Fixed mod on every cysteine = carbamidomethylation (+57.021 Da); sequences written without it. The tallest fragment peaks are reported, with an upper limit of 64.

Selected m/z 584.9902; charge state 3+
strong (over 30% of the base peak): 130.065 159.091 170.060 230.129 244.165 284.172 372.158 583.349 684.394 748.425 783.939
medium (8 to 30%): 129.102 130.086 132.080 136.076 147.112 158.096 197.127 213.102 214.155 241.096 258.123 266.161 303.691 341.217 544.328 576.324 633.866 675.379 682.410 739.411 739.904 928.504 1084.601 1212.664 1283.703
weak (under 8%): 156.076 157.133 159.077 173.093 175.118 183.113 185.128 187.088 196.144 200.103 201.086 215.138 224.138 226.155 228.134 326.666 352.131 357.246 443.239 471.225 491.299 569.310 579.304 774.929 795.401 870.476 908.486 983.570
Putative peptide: WAQTLGDRPIAFIHK - 99%
Mods: none; Chemical formula: C82H125N23O20; Bonds covered: 8 of 14; From protein: Ribose-phosphate pyrophosphokinase (prs, A0A9R0P699); Location: 188-202; Protein's organism: Amycolatopsis mediterranei; Measured neutral mass: 1751.949 Da
Fragment assignments: 147.112 is y1, 284.172 is y2, 544.328 is y4, 491.299 is y8++, 633.866 is y11++, 684.394 is y12++, 748.425 is y13++, 783.939 is y14++, 258.123 is b2, 129.102 is y1-H2O, 130.086 is y1-NH3, 266.161 is y2-H2O, 675.379 is y12-H2O++, 739.411 is y13-H2O++, 739.904 is y13-NH3++, 774.929 is y14-H2O++, 795.401 is b14-NH3++, 230.129 is a2, 579.304 is prec-NH3+++, 157.133 is internal IA-CO, 185.128 is internal IA, 197.127 is internal TL-H2O, 200.103 is internal AQ, 215.138 is internal TL, 159.091 is W immonium

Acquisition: The sample comes from Amycolatopsis mediterranei S699. The sample: material: cells. Digestion enzyme: trypsin. Data acquired on Q Exactive.